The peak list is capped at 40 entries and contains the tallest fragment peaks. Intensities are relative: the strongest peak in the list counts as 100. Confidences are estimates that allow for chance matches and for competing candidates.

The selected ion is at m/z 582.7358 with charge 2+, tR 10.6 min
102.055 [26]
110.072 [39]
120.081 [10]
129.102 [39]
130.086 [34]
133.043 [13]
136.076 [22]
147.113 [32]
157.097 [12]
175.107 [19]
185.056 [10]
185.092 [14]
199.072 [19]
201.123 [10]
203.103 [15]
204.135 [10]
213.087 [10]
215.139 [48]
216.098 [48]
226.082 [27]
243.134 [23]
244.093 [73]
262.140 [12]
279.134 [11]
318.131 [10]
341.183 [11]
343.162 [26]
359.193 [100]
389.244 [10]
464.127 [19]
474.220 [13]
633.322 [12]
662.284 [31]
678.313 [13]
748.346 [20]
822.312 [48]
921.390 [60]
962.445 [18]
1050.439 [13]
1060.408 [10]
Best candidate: NEVC[Carbamidomethyl]GMDPDK
Certainty: 0.99
Alternatives: nothing close
Modifications: carbamidomethylation on C4; Molecular formula: C45H73N13O19S2; Calculated monoisotopic mass: 1163.4587 Da; Share of listed intensity explained: 64%; Bonds covered: 7 of 9; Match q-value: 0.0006; Protein match: T-complex protein 1 subunit zeta (CCT6, P39079); Position in protein: 282-291; Protein's organism: Saccharomyces cerevisiae; Observed mass: 1163.457 Da
Matched peaks: 102.055 (imm E), 129.102 (y1-H2O), 130.086 (y1-NH3), 133.043 (imm C(cam)), 147.113 (y1), 185.092 (int. DP-CO), 213.087 (int. DP), 216.098 (a2), 226.082 (b2-H2O), 244.093 (b2), 262.140 (y2), 341.183 (y3-H2O), 343.162 (b3), 359.193 (y3), 464.127 (int. C[Carbamidomethyl]GMD), 474.220 (y4), 662.284 (y6), 822.312 (y7), 921.390 (y8)

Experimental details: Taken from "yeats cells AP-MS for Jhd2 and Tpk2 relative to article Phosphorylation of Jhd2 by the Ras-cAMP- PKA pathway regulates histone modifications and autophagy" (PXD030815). Organism(s): Saccharomyces cerevisiae. Sample conditions: material: affinity-purified protein complexes from cell lysate; medium: YPD rich medium; time: grown to OD600 1.0; extract: anti-FLAG or IgG bead affinity purification, on-bead trypsin digest. The protease used was trypsin. Fragmentation by HCD; spectra measured on Q Exactive HF.